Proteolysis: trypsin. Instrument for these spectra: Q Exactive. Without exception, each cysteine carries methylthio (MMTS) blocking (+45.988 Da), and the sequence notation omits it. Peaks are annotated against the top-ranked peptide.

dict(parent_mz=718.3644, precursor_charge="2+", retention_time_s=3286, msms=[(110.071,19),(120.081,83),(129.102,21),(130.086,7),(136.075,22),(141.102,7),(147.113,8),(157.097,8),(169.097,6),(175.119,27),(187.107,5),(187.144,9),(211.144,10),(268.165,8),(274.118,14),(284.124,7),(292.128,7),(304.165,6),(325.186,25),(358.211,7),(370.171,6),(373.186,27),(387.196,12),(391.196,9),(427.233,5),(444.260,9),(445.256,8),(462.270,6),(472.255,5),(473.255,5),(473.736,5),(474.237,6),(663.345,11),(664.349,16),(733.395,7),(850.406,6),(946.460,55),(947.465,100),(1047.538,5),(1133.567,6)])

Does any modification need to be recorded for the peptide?
No, none to report.

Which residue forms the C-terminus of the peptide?
R, that is, arginine.

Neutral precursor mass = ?
1434.714 Da, i.e. (m/z − 1.00728) × 2.

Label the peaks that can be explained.
175.119,y_1
387.196,y_3
663.345,y_5
946.460,y_8
473.736,y_8^2
157.097,b_2
304.165,b_3
391.196,b_4
370.171,y_3-17
373.186,b_4-18
472.255,b_5-18
129.102,a_2
141.102,internal-PA-28
169.097,internal-PA
187.107,internal-SV
211.144,internal-LP
268.165,internal-VPA
274.118,internal-GFS-18
284.124,internal-PAD
292.128,internal-GFS
120.081,Imm-F
136.075,Imm-Y
474.237,y_8^2 M+1

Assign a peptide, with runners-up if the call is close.
1) VGFSVPADYLPDR (confidence 0.99)

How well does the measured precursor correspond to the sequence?
We calculate m/z 718.3644, so the error is -0.1 ppm.

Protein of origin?
Intersectin-1 (LOC103506839, A0A3Q0ITD4), residues 1699 to 1711 (other genes whose proteins hold it: 1).

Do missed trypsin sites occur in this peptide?
No site was missed.